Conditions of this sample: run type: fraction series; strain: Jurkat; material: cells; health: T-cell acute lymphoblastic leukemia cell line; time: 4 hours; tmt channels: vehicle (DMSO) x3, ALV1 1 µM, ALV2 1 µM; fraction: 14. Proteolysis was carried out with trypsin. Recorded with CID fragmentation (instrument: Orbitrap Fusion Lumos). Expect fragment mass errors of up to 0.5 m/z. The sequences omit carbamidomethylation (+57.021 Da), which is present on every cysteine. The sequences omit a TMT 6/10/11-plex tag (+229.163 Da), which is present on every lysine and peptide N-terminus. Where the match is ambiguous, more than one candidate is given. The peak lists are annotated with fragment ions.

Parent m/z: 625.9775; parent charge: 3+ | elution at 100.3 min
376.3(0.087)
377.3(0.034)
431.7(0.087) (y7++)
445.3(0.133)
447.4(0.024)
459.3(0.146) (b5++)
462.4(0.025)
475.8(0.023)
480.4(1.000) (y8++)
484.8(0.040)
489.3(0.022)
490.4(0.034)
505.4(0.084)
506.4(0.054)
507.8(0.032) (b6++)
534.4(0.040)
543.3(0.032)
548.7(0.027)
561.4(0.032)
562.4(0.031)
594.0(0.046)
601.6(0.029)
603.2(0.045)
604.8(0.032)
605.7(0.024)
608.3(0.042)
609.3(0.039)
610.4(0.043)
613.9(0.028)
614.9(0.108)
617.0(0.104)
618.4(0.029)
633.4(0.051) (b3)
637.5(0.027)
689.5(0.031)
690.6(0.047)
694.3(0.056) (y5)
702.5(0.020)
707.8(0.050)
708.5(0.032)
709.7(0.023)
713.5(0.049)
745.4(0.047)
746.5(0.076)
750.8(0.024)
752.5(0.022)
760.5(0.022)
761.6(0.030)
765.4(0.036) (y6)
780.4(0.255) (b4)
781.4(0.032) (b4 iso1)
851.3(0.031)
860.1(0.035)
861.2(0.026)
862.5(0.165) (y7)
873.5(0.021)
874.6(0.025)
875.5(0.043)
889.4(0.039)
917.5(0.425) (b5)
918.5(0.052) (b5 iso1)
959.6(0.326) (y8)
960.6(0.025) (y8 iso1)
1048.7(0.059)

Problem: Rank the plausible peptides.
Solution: CGWFHPPANEIYR, probability 99%

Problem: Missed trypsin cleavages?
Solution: Zero.

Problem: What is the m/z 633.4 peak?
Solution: At m/z 633.4 the ion is b3, which denotes the first 3 residues (CGW), charge 1+.

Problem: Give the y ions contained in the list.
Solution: y5, y6, y7 and y8.

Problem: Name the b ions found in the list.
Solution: b3, b4, b5 and b6.